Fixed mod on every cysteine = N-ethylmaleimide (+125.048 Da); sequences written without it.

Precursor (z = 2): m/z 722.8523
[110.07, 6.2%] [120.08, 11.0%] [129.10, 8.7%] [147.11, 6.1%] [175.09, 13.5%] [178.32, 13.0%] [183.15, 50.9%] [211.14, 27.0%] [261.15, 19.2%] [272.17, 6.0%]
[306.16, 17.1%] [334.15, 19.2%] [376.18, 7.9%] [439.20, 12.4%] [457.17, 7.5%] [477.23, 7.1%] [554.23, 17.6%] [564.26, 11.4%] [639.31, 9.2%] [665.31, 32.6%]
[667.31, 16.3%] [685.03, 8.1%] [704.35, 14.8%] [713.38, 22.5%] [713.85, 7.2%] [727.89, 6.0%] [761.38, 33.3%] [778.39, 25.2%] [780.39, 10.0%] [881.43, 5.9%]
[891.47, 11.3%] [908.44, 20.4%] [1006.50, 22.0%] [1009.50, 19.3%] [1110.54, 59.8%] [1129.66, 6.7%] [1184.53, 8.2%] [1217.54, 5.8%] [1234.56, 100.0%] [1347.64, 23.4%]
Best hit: PLCDLLTSTDNK
Estimated confidence: 0.99
Molecular formula: C61H101N15O23S | Monoisotopic mass: 1443.6915 Da | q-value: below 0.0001 | Neutral mass: 1443.690 Da
Peaks accounted for: 1234.56 = y10, 183.15 = a2, 761.38 = y7-NH3, 665.31 = y6, 211.14 = b2, 778.39 = y7, 1347.64 = y11, 1006.50 = y9, 261.15 = y2, 554.23 = b4, 667.31 = b5, 439.20 = b3, 564.26 = y5, 891.47 = y8, 780.39 = b6, 639.31 = a5, 129.10 = y1-H2O, 1184.53 = b10, 376.18 = y3, 457.17 = internal LCD, 713.85 = precursor-H2O^2, 477.23 = y4, 147.11 = y1, 881.43 = b7, 1217.54 = y10-NH3

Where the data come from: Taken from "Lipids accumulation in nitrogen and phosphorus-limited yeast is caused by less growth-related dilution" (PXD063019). The study's record names Yarrowia lipolytica and Rhodotorula toruloides. Sample details: strain: IFO0880; material: cells; method: label-free data-dependent acquisition, Orbitrap Fusion Lumos. Peptides were produced with trypsin as the protease. Which fragmentation method? HCD.